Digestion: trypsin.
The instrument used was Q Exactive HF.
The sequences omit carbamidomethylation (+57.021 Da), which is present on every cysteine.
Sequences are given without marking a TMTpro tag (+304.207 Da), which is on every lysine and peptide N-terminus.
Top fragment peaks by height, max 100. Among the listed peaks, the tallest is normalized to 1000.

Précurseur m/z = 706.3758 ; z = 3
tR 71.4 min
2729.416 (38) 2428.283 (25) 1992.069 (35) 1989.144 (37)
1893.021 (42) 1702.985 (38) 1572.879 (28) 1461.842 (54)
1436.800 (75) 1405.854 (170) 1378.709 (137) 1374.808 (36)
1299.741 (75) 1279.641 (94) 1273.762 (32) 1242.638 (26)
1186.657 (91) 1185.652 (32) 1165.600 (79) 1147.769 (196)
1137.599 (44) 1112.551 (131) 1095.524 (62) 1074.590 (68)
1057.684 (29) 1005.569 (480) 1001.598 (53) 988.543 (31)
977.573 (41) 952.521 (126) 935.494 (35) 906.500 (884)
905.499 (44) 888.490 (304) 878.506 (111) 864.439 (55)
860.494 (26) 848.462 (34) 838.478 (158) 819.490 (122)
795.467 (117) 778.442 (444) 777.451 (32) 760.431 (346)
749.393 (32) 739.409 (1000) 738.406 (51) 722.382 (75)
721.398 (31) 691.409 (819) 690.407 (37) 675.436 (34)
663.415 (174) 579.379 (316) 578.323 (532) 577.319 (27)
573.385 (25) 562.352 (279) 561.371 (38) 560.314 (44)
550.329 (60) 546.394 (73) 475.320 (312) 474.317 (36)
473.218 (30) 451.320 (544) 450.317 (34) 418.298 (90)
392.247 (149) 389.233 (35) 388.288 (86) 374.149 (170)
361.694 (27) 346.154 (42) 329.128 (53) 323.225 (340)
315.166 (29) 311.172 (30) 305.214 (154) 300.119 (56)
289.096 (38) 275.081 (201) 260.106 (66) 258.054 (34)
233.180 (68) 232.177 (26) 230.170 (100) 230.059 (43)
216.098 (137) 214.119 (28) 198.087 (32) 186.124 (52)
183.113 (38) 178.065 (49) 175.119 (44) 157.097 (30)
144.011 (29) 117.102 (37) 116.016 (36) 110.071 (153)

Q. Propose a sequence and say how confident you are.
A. SWLSQVCNVCQK
Estimated probability: 99%

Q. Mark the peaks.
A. 186.124 is int(NV-CO); 198.087 is int(SQ-H2O); 214.119 is int(NV); 216.098 is int(SQ); 260.106 is int(VC); 275.081 is int(CN); 289.096 is int(CQ); 305.214 is whole tag; 315.166 is int(SQV); 361.694 is y3-NH3++; 374.149 is int(VCN); 392.247 is b1; 451.320 is y1; 473.218 is int(VCNV); 550.329 is a2; 560.314 is b2-H2O; 561.371 is y2-H2O; 562.352 is y2-NH3; 578.323 is b2; 579.379 is y2; 663.415 is a3; 691.409 is b3; 721.398 is y3-H2O; 722.382 is y3-NH3; 739.409 is y3; 760.431 is b4-H2O; 778.442 is b4; 838.478 is y4; 878.506 is a5; 888.490 is b5-H2O; 906.500 is b5; 935.494 is y5-NH3; 952.521 is y5; 977.573 is a6; 988.543 is b6-NH3; 1005.569 is b6; 1095.524 is y6-NH3; 1112.551 is y6; 1137.599 is a7; 1165.600 is b7; 1279.641 is b8; 1378.709 is b9

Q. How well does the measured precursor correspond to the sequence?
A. theoretical_mz=706.3758; error=+0.1 ppm.